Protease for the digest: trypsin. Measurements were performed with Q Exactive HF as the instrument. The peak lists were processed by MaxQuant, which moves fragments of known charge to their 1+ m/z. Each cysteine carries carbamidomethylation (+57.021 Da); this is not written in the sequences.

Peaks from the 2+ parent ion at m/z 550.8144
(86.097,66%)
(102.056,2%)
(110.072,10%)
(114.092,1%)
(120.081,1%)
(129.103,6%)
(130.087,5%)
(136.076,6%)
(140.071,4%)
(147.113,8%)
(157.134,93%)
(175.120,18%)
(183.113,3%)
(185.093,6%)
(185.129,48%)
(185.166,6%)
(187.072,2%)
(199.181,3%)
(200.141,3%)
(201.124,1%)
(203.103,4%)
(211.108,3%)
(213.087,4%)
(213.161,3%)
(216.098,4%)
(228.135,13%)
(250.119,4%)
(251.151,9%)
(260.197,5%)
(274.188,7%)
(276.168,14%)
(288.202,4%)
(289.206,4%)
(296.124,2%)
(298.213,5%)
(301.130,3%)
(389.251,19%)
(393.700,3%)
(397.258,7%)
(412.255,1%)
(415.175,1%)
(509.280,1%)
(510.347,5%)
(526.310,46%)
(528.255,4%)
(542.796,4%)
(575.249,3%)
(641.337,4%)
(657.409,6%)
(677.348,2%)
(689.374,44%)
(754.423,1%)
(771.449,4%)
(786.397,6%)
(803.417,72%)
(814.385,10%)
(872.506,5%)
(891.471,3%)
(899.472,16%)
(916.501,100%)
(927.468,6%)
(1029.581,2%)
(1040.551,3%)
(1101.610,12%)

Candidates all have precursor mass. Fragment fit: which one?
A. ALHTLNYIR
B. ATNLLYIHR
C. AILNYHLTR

The answer is C, AILNYHLTR.

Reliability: 0.99
Annotation: y1 at 175.120 | y2 at 276.168 | y3 at 389.251 | y4 at 526.310 | y5 at 689.374 | y6 at 803.417 | y7 at 916.501 | y8 at 1029.581 | b2 at 185.129 | b3 at 298.213 | b4 at 412.255 | y4-NH3 at 509.280 | y6-NH3 at 786.397 | y6-NH3 2+ at 393.700 | y7-NH3 at 899.472 | a2 at 157.134 | internal LN-CO at 200.141 | internal LN at 228.135 | internal HL at 251.151 | internal YH at 301.130 | internal NYH at 415.175 | internal LNYH at 528.255 | immonium L/I at 86.097 | immonium H at 110.072 | immonium Y at 136.076